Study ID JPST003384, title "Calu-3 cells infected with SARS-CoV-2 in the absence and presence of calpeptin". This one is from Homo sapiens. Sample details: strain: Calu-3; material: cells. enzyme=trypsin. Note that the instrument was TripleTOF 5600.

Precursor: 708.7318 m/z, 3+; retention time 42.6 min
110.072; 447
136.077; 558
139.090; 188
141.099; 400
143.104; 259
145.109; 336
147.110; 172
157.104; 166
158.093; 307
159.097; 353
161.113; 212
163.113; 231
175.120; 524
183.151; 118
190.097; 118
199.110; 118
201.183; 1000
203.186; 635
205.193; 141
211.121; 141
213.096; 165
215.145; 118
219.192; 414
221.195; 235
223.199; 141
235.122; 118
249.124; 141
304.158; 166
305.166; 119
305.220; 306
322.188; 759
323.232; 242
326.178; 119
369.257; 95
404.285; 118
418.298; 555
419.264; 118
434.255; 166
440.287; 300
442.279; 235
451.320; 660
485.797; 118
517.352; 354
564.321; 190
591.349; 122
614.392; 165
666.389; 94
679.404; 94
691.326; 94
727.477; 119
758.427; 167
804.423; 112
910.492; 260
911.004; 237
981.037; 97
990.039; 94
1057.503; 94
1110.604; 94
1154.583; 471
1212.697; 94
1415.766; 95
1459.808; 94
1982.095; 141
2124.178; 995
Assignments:
| m/z | ion |
|---|---|
| 175.120 | y1+ +R |
| 322.188 | y2+ +F |
| 564.321 | y4+ +LE |
| 1154.583 | y10+ |
| 804.423 | y14++ |
| 418.298 | b1+ +[iTRAQ8plex]-L |
| 485.797 | b6++ |
| 1459.808 | b11+ |
| 158.093 | y1-NH3+ |
| 305.166 | y2-NH3+ |
| 727.477 | b4-NH3+ |
| 2124.178 | p+ |
| 136.077 | Y immonium |
Assignment: [iTRAQ8plex]-LVARPEPATGYTLEFR
Estimated probability: 0.90
PTMs: an iTRAQ 8-plex tag on the N-terminus
Explained intensity: 31%
Cleavages seen: 7 of 15
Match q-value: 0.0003
Protein: Fascin (FSCN1, Q16658)
Protein positions: 202-217
Observed mass: 2123.174 Da
Residues the ladder does not order: A3-E6, P7-Y11, L13-E14